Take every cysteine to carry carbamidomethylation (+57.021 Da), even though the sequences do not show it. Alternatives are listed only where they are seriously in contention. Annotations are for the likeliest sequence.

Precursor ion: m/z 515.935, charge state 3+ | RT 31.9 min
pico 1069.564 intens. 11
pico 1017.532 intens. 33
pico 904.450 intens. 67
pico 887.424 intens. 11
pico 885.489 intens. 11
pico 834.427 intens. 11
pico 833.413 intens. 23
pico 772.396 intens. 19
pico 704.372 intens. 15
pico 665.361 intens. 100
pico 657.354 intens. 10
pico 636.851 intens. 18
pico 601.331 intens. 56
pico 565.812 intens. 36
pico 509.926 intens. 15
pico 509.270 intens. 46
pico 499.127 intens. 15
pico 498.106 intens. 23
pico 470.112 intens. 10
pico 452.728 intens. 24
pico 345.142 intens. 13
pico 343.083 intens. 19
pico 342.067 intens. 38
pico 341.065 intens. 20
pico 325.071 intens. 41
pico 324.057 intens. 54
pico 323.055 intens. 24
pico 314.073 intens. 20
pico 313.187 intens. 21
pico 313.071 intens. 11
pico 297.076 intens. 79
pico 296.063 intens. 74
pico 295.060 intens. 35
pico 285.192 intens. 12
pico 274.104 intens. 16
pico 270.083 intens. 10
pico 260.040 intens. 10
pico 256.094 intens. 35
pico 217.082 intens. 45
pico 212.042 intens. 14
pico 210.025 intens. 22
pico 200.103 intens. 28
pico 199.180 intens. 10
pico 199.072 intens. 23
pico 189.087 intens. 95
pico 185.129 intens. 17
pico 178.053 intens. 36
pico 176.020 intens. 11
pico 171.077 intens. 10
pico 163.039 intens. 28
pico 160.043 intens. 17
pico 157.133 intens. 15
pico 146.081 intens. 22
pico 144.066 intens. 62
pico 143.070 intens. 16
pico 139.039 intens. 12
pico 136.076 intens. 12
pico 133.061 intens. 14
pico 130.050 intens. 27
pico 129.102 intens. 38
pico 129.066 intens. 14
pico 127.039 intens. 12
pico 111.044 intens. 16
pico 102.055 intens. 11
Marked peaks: y1 +N 133.061, y6 704.372, y7 +E 833.413, y8 +A 904.450, y8²⁺ 452.728, y9 +L 1017.532, y9²⁺ 509.270, y10²⁺ +L 565.812, y11²⁺ +A 601.331, y12²⁺ +A 636.851, y13²⁺ +G 665.361, b2 +DT 217.082, b3 +G 274.104, b4 +A 345.142, y8-NH3 887.424, b2-H2O 199.072, b3-H2O 256.094, a2 189.087, precursor-H2O³⁺ 509.926, int GAA 200.103, int GAAL 313.187, imm(E) 102.055
Plausible peptides: {"DTGAALLAESRAEKN": "near certain, 99%"}
Elemental formula: C63H108N20O25; Monoisotopic mass: 1544.7794 Da; Backbone bonds with an ion: 9 of 14; Species: Homo sapiens; Neutral mass: 1544.783 Da

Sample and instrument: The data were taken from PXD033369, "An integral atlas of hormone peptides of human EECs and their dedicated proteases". The sample was taken from Homo sapiens. Keep in mind that nobody digested this sample with a protease before measuring it. Acquired on Orbitrap Exploris 480.